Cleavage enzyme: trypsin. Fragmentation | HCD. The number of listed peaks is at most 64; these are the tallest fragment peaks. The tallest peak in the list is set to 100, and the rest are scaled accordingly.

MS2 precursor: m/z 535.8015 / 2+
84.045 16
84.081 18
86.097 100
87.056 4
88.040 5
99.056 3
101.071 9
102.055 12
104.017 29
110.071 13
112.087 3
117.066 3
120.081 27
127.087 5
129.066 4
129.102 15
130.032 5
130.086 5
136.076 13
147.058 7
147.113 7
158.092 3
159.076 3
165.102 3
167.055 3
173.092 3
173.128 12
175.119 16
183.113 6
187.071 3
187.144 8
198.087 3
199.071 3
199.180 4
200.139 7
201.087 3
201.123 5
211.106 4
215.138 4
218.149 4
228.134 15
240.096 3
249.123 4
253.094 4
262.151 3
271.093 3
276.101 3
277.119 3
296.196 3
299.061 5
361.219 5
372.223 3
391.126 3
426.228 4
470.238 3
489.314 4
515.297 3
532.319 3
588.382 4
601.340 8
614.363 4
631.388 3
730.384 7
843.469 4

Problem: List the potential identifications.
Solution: LNIEALQNR [98%]

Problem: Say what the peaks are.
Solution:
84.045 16 Imm-E-H2O
84.081 18 ?
86.097 100 Imm-L/I
87.056 4 Imm-N
88.040 5 ?
99.056 3 ?
101.071 9 Imm-Q
102.055 12 Imm-E
104.017 29 ?
110.071 13 ?
112.087 3 Imm-R-NH3
117.066 3 ?
120.081 27 ?
127.087 5 ?
129.066 4 ?
129.102 15 ?
130.032 5 ?
130.086 5 ?
136.076 13 ?
147.058 7 ?
147.113 7 ?
158.092 3 y1-NH3
159.076 3 ?
165.102 3 ?
167.055 3 ?
173.092 3 ?
173.128 12 ?
175.119 16 y1
183.113 6 ?
187.071 3 ?
187.144 8 ?
198.087 3 ?
199.071 3 ?
199.180 4 ?
200.139 7 a2
201.087 3 ?
201.123 5 ?
211.106 4 b2-NH3
215.138 4 ?
218.149 4 ?
228.134 15 b2
240.096 3 ?
249.123 4 ?
253.094 4 ?
262.151 3 ?
271.093 3 ?
276.101 3 ?
277.119 3 ?
296.196 3 ?
299.061 5 ?
361.219 5 ?
372.223 3 ?
391.126 3 ?
426.228 4 ?
470.238 3 ?
489.314 4 ?
515.297 3 ?
532.319 3 ?
588.382 4 ?
601.340 8 y5
614.363 4 ?
631.388 3 ?
730.384 7 y6
843.469 4 y7

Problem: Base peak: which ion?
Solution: The identity of the m/z 86.097 peak is Imm-L/I: the immonium ion of leucine or isoleucine.

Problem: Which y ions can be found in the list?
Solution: y1, y5, y6 and y7.